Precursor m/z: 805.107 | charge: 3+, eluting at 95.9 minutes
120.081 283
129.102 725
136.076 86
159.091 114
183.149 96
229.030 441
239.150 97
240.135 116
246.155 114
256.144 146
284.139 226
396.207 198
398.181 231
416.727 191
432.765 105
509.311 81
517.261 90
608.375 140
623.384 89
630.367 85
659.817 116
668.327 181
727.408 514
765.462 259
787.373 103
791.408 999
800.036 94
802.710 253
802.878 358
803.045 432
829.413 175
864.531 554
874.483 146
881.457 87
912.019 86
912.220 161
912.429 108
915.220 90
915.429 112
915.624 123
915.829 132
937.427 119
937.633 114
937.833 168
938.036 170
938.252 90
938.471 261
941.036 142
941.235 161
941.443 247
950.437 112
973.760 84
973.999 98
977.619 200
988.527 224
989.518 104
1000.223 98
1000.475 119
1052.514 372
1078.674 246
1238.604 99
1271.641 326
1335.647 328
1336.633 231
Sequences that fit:
#1 KQPIGVAAVITPWNFPSAM[+15.9949]ITR - strong
Modifications: oxidation on M19; Share of listed intensity explained: 44%; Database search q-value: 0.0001; From protein: Succinate-semialdehyde dehydrogenase, mitochondrial (ALDH5A1, P51649); Position in protein: 192-213; Organism: Homo sapiens; Stretches of unproven order: K1-I4, G5-V6, P16-R22
Identified fragments:
- 791.41: y7
- 864.53: b9
- 727.41: y7-CH4SO
- 1052.51: y9
- 1335.65: y11
- 120.08: b2-H2O 2+
- 938.47: y8
- 765.46: b8
- 1078.67: b11
- 398.18: PWN internal
- 977.62: b10
- 396.21: y7 2+
- 668.33: y11 2+
- 874.48: y8-CH4SO
- 240.14: b2-NH3
- 659.82: y11-NH3 2+
- 159.09: imm W
- 432.77: b9 2+
- 1238.60: y10
- 974.00: y18 2+
- 239.15: b2-H2O
- 623.38: b6
- 509.31: PIGVAA internal

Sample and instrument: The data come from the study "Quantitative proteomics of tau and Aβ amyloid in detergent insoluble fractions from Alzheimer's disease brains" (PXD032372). Species of origin: Homo sapiens. Experimental condition: material: frontal cortex; clinical group: Alzheimer's disease. Enzyme used for proteolysis: Lys-N. Fragmentation was carried out by HCD, with Orbitrap Eclipse as the instrument.